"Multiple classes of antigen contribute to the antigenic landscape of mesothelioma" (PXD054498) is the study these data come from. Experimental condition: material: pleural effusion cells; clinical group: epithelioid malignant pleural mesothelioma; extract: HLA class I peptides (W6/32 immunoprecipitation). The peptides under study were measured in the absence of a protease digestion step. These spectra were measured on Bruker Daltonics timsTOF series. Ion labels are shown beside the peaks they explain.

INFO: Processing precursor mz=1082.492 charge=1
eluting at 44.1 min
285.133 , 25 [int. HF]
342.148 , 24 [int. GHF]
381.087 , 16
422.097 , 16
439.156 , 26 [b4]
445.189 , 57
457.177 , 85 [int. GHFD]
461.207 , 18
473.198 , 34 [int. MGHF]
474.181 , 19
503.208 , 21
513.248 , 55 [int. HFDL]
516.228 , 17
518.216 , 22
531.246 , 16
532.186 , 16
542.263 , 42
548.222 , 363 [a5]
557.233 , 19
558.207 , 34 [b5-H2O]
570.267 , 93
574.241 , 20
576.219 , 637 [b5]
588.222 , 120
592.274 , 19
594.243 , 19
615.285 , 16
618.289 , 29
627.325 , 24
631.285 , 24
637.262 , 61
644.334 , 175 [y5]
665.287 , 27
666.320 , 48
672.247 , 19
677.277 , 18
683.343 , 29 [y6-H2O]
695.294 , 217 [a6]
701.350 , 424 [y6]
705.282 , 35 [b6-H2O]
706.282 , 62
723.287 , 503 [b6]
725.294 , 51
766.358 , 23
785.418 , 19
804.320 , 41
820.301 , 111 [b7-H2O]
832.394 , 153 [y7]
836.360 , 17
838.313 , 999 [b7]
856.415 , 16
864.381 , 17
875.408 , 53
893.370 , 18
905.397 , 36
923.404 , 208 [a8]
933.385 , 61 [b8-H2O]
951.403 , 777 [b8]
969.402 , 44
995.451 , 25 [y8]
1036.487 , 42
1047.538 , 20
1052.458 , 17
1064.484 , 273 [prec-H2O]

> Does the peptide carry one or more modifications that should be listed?
No, there is none to report.

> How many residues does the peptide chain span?
A total of 9 residues.

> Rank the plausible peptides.
1) SYMGHFDLL	near certain, 99%